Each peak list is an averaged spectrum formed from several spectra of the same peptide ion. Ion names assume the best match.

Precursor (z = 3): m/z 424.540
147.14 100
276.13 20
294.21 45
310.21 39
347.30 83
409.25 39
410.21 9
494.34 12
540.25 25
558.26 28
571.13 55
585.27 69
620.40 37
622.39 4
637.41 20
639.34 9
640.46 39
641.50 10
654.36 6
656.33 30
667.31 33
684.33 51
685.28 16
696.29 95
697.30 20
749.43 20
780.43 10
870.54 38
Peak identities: 147.14 (y1 +K), 347.30 (y3 +IS), 640.46 (y6 +GHV), 870.54 (y8 +DD), 622.39 (y6-18), 641.50 (y6+i)
Best hit: LQC(+57.02)DDGHVISK, probability 0.90
Formula: C52H86N16O19S; Explained intensity: 29%; Stretches of unproven order: L1-C3, G6-V8, I9-S10

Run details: The sample derives from Zea mays. Fragmentation method: HCD. Low-resolution MS/MS; allow 0.5 m/z on fragment masses.